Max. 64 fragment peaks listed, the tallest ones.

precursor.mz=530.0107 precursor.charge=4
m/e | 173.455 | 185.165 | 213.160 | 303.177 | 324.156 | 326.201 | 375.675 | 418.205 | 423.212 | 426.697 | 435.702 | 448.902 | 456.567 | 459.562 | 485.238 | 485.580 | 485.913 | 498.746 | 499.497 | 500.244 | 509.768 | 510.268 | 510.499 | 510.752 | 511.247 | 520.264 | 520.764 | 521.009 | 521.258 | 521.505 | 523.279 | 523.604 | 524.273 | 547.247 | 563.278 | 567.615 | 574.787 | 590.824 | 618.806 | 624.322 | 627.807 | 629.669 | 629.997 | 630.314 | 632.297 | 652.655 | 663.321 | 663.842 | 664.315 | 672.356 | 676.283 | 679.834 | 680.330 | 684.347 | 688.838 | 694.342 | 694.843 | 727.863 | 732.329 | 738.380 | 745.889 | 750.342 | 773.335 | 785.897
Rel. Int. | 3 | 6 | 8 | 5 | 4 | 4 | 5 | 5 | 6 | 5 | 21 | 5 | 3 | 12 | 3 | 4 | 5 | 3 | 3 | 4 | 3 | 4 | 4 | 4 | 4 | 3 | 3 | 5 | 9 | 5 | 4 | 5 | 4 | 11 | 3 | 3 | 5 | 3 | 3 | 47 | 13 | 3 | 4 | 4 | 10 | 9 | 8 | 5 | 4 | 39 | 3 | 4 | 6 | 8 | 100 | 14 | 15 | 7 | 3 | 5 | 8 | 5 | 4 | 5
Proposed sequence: RLDDYSLERVPPEEN(+0.98)QR (strong, 90%) or RLDDYSLERVPPEENQ(+0.98)R (very weak, 5%)
Modified residues: deamidation on N15
Chemical formula: C89H141N27O33
Theoretical neutral mass: 2116.0185 Da
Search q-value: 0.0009
Protein match: Voltage-dependent P/Q-type calcium channel subunit alpha-1A (Cacna1a, P97445)
Position in protein: 2086-2102
Measured neutral mass: 2116.014 Da
Order taken from the database: R1-D4, Q16-R17
Marked peaks under the best match:
624.322  b(10)²⁺
435.702  y(7)²⁺
627.807  y(10)²⁺
547.247  y(4)
684.347  y(11)²⁺
727.863  y(12)²⁺
423.212  b(7)-H2O²⁺
418.205  y(3)
750.342  b(6)
785.897  b(13)²⁺
574.787  b(9)²⁺
375.675  b(6)²⁺
303.177  y(2)
448.902  b(11)³⁺
426.697  y(7)-H2O²⁺
663.842  b(11)-H2O²⁺
485.913  y(12)³⁺ iso1
500.244  b(4)
524.273  b(13)³⁺
324.156  PPE internal
485.580  y(12)³⁺
773.335  y(6)
485.238  y(8)²⁺
456.567  y(11)³⁺
563.278  y(9)²⁺
618.806  y(10)-H2O²⁺
732.329  b(6)-H2O
676.283  y(5)

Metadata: The sample derives from Mus musculus. Sample conditions: run type: fraction series; strain: C57BL/6; material: hippocampus; extract: synaptosome fraction; treatment: DSSO cross-linking; fraction: SCX fraction 19. enzyme=trypsin. Peptides were fragmented with CID and the spectra were recorded on LTQ Orbitrap Elite.